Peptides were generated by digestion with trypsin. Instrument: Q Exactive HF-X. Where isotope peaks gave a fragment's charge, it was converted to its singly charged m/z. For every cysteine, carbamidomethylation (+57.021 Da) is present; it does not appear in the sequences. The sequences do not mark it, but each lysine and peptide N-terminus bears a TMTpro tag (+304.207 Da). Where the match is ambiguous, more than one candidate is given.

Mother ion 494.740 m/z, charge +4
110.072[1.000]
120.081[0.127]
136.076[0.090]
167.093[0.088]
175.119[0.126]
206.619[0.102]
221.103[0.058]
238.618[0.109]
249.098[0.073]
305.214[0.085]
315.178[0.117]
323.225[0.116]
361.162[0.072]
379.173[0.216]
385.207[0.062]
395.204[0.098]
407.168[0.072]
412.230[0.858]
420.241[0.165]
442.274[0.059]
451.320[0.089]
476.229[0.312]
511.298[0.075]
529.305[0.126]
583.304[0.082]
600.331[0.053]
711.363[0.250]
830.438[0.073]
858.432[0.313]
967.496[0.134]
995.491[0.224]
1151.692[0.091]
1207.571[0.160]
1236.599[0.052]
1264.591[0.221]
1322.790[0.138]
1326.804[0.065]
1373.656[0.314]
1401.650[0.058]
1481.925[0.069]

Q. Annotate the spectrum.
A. 175.119 = y1, 379.173 = y3, 476.229 = y4, 238.618 = y4++, 420.241 = b1, 583.304 = b2, 711.363 = b3, 858.432 = b4, 995.491 = b5, 1207.571 = b7, 1264.591 = b8, 1401.650 = b9, 315.178 = y3-CH4SO, 412.230 = y4-CH4SO, 206.619 = y4-CH4SO++, 511.298 = y5-CH4SO, 830.438 = a4, 967.496 = a5, 1236.599 = a8, 1373.656 = a9, 407.168 = int. HPDG, 110.072 = immonium H, 120.081 = immonium F, 136.076 = immonium Y, 305.214 = tag ion

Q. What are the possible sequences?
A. DYQFHPDGHVPGM[Oxidation]R
Chance of being right: 99%

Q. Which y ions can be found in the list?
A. y1, y3 and y4.